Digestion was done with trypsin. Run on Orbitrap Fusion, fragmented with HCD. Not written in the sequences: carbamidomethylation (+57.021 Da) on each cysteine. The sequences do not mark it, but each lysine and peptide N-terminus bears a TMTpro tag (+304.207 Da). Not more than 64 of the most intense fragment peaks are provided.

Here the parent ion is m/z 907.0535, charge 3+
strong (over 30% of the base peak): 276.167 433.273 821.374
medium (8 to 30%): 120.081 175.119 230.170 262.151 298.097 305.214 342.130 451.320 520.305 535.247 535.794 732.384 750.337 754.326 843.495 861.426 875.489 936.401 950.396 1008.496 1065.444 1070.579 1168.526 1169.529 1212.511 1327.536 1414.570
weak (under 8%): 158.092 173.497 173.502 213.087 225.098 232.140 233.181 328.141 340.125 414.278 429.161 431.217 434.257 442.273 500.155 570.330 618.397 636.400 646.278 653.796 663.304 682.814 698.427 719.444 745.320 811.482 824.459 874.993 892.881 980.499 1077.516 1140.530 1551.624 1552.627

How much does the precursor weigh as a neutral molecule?
By the relation M = (m/z − 1.00728) × 3, M is 2718.139 Da.

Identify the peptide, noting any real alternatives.
QSPDEFCHSDFEDASQGSDTR, high

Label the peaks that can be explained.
{"120.081": "Imm-F", "158.092": "y1-NH3", "175.119": "y1", "213.087": "internal-PD", "225.098": "internal-HS", "276.167": "y2", "298.097": "internal-CH", "305.214": "cleaved tag", "340.125": "internal-HSD", "342.130": "internal-PDE", "429.161": "internal-SPDE", "433.273": "b1", "500.155": "internal-CHSD", "520.305": "b2", "535.247": "y5", "646.278": "y6-NH3", "663.304": "y6", "732.384": "b4", "745.320": "b10-H2O++", "750.337": "y7", "754.326": "b10++", "821.374": "y8", "861.426": "b5", "936.401": "y9", "980.499": "a6", "1008.496": "b6", "1065.444": "y10", "1140.530": "a7", "1168.526": "b7", "1169.529": "b7 13C", "1212.511": "y11", "1327.536": "y12", "1414.570": "y13", "1551.624": "y14", "1552.627": "y14 13C"}

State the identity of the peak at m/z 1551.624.
Ion y14 is the peak at m/z 1551.624: the last 14 residues (HSDFEDASQGSDTR), charge 1+.

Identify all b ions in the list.
b1, b2, b4, b5, b6, b7 and b10.

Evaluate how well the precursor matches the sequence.
The expected m/z is 907.0548, making the error -1.4 ppm.